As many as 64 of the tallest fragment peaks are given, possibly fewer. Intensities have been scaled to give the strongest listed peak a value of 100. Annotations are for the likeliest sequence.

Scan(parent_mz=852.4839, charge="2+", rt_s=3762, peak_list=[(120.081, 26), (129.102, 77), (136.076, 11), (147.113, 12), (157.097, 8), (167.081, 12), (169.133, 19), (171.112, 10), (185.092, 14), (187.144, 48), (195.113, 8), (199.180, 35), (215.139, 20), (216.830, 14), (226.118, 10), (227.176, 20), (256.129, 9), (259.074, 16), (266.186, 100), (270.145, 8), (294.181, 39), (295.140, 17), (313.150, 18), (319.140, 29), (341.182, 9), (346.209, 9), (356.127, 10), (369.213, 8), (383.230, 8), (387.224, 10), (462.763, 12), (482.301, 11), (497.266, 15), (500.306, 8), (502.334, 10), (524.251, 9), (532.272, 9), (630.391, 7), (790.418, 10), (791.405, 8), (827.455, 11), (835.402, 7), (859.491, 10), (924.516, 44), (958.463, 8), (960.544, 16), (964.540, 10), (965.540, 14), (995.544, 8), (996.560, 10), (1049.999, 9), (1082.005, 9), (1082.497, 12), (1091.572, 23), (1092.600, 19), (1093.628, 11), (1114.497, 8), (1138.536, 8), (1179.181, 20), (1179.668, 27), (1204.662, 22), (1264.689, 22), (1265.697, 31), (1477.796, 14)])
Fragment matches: y1-H2O (129.102), y1 (147.113), a2 (199.180), b2 (227.176), b4-H2O (383.230), b5-H2O (482.301), b5 (500.306), y4 (502.334), y7 (859.491), y8 (960.544), y9 (1091.572), y10 (1204.662), y13 (1477.796)
Proposed peptide: IISSVIMTEDIKLNK (99%)
Mods: none
Precursor mass error: -0.4 ppm
Bond coverage: 7 of 14
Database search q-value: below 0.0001
Organism: Mus musculus
Residues the ladder does not order: S3-V5, E9-I11, K12-N14

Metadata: Sample from Mus musculus. Experimental condition: strain: NRAS-mutated mouse melanoma cells; material: cultured melanoma cells; medium: HAM F-12 with 10% fetal bovine serum; extract: anti-ARAF immunoprecipitation, on-bead tryptic digest. The proteins underwent trypsin digestion. Note that the data were acquired on Q Exactive HF-X with HCD fragmentation.